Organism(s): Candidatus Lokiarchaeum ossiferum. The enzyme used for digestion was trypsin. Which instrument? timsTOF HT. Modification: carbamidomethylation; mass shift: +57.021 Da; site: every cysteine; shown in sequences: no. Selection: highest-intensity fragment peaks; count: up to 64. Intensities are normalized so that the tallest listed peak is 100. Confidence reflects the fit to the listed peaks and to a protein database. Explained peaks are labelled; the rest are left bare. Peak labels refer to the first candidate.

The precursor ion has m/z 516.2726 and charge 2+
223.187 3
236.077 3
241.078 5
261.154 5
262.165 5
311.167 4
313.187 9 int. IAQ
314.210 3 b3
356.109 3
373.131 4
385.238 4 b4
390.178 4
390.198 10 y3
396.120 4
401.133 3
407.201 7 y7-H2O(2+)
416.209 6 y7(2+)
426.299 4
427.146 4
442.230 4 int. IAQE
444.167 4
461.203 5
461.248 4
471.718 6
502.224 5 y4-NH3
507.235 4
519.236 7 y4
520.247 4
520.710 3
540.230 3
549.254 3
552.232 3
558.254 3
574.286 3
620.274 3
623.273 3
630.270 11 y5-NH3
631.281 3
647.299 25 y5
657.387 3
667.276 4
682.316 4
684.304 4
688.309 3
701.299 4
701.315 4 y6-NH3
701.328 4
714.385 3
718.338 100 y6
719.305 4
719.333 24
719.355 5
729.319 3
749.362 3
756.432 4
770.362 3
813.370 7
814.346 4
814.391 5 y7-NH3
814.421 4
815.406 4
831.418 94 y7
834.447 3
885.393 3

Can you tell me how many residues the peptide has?
Length: 9 residues.

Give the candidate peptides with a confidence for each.
SLIAQEDQK
Confidence: 99%
Other contenders: nothing close

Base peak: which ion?
The ion y6 gives the peak at m/z 718.338; it corresponds to the last 6 residues (AQEDQK), charge 1+.